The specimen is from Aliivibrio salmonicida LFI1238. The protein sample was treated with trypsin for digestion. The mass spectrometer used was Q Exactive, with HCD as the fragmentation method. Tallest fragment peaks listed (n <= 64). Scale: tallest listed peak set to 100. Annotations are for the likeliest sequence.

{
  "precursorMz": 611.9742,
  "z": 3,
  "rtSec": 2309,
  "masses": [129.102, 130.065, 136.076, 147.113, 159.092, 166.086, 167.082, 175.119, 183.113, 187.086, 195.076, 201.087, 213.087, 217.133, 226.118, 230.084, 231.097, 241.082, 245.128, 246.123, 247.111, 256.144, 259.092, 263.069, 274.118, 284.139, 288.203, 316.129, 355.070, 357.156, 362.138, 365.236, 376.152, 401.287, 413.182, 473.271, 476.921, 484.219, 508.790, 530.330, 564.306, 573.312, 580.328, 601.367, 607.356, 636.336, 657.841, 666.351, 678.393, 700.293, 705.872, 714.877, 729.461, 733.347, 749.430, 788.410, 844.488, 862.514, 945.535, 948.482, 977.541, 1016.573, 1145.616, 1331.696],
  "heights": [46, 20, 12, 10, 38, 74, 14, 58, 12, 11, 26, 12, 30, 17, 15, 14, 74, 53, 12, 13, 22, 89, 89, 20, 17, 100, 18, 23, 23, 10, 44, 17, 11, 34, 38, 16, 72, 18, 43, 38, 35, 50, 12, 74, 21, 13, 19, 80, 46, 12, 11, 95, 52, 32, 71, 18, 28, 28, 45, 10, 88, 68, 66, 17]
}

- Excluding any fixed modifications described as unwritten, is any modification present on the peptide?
  The answer is no.

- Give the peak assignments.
  internal-PW at 284.14, y12++ at 714.88, b2 at 259.09, internal-PW-CO at 256.14, y11++ at 666.35, y5 at 601.37, a2 at 231.10, y12+++ at 476.92, y9 at 1016.57, y10 at 1145.62, y1 at 175.12, b2-H2O at 241.08, y6 at 729.46, y10++ at 573.31, y8 at 945.54, y9++ at 508.79, y4 at 530.33, imm. W at 159.09, internal-PWE at 413.18, y10-H2O++ at 564.31, y3 at 401.29, y7 at 844.49, internal-WE at 316.13, y11-NH3++ at 657.84, y2 at 288.20, y13++ at 788.41, internal-PWEA at 484.22, y6++ at 365.24, internal-FP-CO at 217.13, y11 at 1331.70, y8++ at 473.27, internal-EA at 201.09, internal-PWEATD at 700.29, internal-FP at 245.13, y12-H2O++ at 705.87

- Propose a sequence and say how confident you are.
  EEFPWEATDKAEILR [0.99]